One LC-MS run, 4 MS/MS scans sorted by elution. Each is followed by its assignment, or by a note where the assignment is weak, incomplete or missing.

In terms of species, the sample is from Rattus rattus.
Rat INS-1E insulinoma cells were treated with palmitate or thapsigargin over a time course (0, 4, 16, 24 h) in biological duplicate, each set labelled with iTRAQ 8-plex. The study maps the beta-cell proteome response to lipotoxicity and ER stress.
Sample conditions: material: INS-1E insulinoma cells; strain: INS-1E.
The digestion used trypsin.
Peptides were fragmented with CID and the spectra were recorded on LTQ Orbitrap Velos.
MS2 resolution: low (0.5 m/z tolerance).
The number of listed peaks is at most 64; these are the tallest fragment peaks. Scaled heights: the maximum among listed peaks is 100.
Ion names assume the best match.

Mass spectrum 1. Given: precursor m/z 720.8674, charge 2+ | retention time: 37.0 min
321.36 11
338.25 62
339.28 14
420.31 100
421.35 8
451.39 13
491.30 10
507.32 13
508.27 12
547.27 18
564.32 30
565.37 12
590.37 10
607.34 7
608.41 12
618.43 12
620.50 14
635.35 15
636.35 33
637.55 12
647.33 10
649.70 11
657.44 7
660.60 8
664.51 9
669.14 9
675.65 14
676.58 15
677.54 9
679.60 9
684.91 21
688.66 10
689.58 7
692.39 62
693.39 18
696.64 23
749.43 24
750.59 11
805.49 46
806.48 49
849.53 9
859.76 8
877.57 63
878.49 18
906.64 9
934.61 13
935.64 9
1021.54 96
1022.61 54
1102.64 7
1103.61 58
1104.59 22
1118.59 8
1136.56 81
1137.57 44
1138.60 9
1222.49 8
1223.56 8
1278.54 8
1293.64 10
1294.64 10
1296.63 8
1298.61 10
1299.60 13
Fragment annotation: no ion series assigned
Call: none found

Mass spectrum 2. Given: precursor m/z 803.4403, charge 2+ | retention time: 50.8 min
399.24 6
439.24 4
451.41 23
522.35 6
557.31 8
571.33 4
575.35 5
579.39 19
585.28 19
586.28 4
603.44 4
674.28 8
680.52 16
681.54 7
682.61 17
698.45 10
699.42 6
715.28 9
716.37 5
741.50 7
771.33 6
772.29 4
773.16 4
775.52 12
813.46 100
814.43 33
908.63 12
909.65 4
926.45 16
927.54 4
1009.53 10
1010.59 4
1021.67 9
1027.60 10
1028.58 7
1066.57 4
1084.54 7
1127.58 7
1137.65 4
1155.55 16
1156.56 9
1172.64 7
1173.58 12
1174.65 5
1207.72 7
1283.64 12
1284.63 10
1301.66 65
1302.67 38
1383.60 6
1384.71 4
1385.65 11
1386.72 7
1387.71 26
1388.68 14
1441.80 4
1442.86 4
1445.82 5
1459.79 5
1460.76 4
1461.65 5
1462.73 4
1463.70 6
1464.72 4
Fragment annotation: b3+ = 399.24; b4-NH3+ = 439.24; y1+ = 451.41; y2+ = 522.35; a5+ = 557.31; y3+ = 579.39; b5+ = 585.28; b5+ 13C = 586.28; y4+ = 680.52; y10++ = 682.61; b6+ = 698.45; y5-H2O+ = 775.52; b7+ = 813.46; b7+ 13C = 814.43; y6+ = 908.63; b8+ = 926.45; b8+ 13C = 927.54; b9-H2O+ = 1009.53; y7+ = 1021.67; b9+ = 1027.60; b9+ 13C = 1028.58; b10-H2O+ = 1066.57; b10+ = 1084.54; b11-H2O+ = 1137.65; b11+ = 1155.55; b11+ 13C = 1156.56; y9+ = 1207.72
Call: (ac)-AERGELDLTGAK(itraq8)
Estimated confidence: secure, 99%

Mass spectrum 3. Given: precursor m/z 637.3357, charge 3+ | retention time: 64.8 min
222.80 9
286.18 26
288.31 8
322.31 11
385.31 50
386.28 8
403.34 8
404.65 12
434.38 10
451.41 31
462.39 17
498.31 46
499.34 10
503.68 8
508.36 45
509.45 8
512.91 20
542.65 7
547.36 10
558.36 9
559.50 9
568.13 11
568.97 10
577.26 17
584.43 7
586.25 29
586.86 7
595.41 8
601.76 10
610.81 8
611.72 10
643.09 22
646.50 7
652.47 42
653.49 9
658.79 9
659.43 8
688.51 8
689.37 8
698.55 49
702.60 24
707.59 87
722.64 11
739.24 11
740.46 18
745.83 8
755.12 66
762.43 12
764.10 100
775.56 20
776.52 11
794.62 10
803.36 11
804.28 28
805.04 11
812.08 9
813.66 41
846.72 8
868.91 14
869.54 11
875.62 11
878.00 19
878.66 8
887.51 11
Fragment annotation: y3++ = 222.80; y2+ = 288.31; b1+ = 434.38; b2+ = 547.36; b3+ = 646.50; y12++ = 739.24; b4+ = 775.56; b4+ 13C = 776.52; b11++ = 812.08
Call: (itraq8)-ELVEFAQDDDRLR
Estimated confidence: probable, 90%

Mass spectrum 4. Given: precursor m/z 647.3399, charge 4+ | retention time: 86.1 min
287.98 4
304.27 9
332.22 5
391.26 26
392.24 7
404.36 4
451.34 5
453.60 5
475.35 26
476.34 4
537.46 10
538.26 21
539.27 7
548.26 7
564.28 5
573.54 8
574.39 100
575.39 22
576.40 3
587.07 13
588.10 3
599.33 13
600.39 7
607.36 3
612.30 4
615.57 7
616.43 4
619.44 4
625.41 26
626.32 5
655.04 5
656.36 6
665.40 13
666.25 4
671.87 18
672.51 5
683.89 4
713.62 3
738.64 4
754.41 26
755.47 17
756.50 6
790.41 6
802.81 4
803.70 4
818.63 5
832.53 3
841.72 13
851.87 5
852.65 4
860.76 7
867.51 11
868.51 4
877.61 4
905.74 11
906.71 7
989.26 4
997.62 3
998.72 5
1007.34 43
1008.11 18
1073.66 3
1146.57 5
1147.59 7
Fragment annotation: y2+ = 304.27; y3+ = 391.26; y3+ 13C = 392.24; b1+ = 404.36; b2+ = 475.35; b2+ 13C = 476.34; b8++ = 537.46; y4+ = 538.26; y4+ 13C = 539.27; b3+ = 574.39; b3+ 13C = 575.39; b9++ = 587.07; y5-H2O+ = 607.36; b10++ = 615.57; y5+ = 625.41; y5+ 13C = 626.32; y6+ = 754.41; b5+ = 818.63; y15++ = 841.72; y7+ = 867.51; y7+ 13C = 868.51; b6+ = 905.74; b6+ 13C = 906.71; y18++ = 1007.34; b8+ = 1073.66
Call: (itraq8)-VAVPFSPAVGVDFELESFSER
Estimated confidence: secure, 99%